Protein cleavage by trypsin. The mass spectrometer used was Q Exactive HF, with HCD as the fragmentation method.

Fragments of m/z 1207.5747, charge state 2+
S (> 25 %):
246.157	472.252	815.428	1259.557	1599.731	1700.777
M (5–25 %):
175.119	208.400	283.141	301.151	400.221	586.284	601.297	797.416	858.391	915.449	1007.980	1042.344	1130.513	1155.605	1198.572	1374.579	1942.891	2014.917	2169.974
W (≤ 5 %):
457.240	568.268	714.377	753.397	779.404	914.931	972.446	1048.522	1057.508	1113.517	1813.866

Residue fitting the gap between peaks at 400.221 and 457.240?
The gap amounts to 57.019; the matching residue is glycine (G) at residue mass 57.021.

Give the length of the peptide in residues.
The peptide is 22 residues long.

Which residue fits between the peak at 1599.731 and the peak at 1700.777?
The gap equals 101.046 and corresponds to threonine (T), which has a residue mass of 101.048.

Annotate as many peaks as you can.
175.12 y1 +R | 246.16 y2 +A | 472.25 y4 +PE | 601.30 y5 +E | 858.39 y7 +QE | 972.45 y8 +N | 1130.51 y10 +SA | 1259.56 y11 +E | 1374.58 y12 +D | 1599.73 y14 +PK | 1700.78 y15 +T | 914.93 y16(2+) +K | 2014.92 y18 +GE | 1007.98 y18(2+) | 1057.51 y19(2+) +V | 301.15 b3 +ATQ | 400.22 b4 +V | 457.24 b5 +G | 586.28 b6 +E | 714.38 b7 +K | 815.43 b8 +T | 1155.61 b11 +PKD | 1813.87 b17 | 1942.89 b18 +E | 283.14 b3-H2O | 568.27 b6-H2O | 797.42 b8-H2O | 1198.57 p-H2O(2+)

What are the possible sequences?
  ATQVGEKTPKDESANQEEPEAR	99%

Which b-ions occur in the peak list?
b3, b4, b5, b6, b7, b8, b11, b17 and b18.

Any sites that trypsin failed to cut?
2 missed, following K7 and K10.

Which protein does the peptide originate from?
Vasodilator-stimulated phosphoprotein (VASP, P50552), residues 277 to 298.